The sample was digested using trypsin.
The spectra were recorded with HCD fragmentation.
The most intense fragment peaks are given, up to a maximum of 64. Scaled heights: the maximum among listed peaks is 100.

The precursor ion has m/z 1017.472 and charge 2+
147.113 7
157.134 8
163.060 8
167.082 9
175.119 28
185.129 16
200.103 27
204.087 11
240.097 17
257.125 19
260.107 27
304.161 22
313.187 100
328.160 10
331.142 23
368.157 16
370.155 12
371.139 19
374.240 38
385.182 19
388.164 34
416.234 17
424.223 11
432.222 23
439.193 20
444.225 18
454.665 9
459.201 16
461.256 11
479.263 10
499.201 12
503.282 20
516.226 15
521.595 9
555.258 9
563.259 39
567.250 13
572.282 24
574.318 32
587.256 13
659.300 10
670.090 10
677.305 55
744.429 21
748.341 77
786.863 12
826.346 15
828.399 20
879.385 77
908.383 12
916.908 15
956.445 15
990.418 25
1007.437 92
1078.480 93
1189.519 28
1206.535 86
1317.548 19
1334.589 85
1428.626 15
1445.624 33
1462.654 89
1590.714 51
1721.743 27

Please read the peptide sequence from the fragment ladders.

Converting the precursor at m/z 1017.472 (2+) to neutral mass gives 2032.929 Da.

y fragments, read from the C-terminus, starting with one water and one proton (19.018):
y1 175.119: +156.101 = R
y2 304.161: +129.042 = E
y3 432.222: +128.061 = Q
y4 563.259: +131.037 = M
y5 677.305: +114.046 = N
y6 748.341: +71.036 = A
y7 879.385: +131.044 = M
y8 1007.437: +128.052 = Q
y9 1078.480: +71.043 = A
y10 1206.535: +128.055 = Q
y11 1334.589: +128.054 = Q
y12 1462.654: +128.065 = Q
y13 1590.714: +128.060 = Q
y14 1721.743: +131.029 = M
What remains between the final y ion and the whole peptide (MH+)? 312.19 = possibly R + R

b ladder from the N-terminus, baseline proton = 1.007:
b2 185.129: +184.122 = possibly A + L/I (order not shown)
b3 313.187: +128.058 = Q
b4 444.225: +131.038 = M
b5 572.282: +128.057 = Q
b7 828.399: +256.117 = possibly Q + Q

These singly charged ions give only part of the sequence: {184.122}QMQQQQAQMANMQER.

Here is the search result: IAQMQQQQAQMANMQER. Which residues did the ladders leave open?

The gap of 184.122 is IA, calculated 184.121.
Calculated mass 2032.924 Da; observed 2032.929 Da.

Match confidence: 0.99
Peak assignments:
ion	m/z
a2	157.134
y1	175.119
b2	185.129
internal AQ	200.103
internal QQ	257.125
internal QM	260.107
y2	304.161
b3	313.187
internal QQA	328.160
internal AQM	331.142
internal QQQ	385.182
internal QMQ	388.164
a4	416.234
y3	432.222
b4	444.225
internal AQMQ	459.201
internal QMQQ	516.226
b5-NH3	555.258
y4	563.259
b5	572.282
y5-H2O	659.300
y5	677.305
y6	748.341
y13-H2O++	786.863
b7	828.399
y7	879.385
y15-NH3++	916.908
y8-NH3	990.418
y8	1007.437
y9	1078.480
y10-NH3	1189.519
y10	1206.535
y11-NH3	1317.548
y11	1334.589
y12-NH3	1445.624
y12	1462.654
y13	1590.714
y14	1721.743